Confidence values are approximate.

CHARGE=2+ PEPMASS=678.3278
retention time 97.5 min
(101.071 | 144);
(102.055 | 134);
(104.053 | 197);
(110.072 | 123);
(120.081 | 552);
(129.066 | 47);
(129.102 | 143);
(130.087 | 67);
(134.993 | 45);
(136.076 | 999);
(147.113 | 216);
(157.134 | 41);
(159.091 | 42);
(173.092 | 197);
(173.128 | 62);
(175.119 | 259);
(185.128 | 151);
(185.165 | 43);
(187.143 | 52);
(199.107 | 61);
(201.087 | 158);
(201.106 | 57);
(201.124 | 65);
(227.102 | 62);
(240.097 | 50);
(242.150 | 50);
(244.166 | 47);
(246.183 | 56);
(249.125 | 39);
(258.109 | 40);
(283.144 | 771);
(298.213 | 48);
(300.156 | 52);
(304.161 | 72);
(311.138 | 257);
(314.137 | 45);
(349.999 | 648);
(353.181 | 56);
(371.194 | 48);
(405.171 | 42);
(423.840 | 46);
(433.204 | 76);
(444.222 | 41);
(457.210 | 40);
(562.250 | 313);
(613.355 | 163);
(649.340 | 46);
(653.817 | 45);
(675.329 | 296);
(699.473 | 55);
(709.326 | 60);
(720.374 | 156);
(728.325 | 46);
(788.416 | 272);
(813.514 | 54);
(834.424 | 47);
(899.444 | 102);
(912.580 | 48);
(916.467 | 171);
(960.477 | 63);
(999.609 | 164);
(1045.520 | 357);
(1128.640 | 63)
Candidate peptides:
1) YFEQLLEEER, probability 99%
Modified residues: none
Theoretical neutral mass: 1354.6405 Da
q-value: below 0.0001
Protein match: Prolyl 4-hydroxylase subunit alpha-2 (P4HA2, O15460)
Organism: Homo sapiens
Order taken from the database: Y1-F2
Ion assignments:
* 175.119 = y1+
* 304.161 = y2+
* 433.204 = y3+
* 562.250 = y4+
* 675.329 = y5+
* 788.416 = y6+
* 916.467 = y7+
* 1045.520 = y8+
* 311.138 = b2+
* 899.444 = y7-NH3+
* 283.144 = a2+
* 240.097 = int. EQ-H2O
* 242.150 = int. QL
* 258.109 = int. EQ
* 353.181 = int. EQL-H2O
* 371.194 = int. EQL
* 101.071 = imm Q
* 102.055 = imm E
* 120.081 = imm F
* 136.076 = imm Y

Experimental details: This one is from Homo sapiens. Sample details: strain: U2OS; material: cells. Peptides were generated by digestion with trypsin. The peptides were measured on Q Exactive.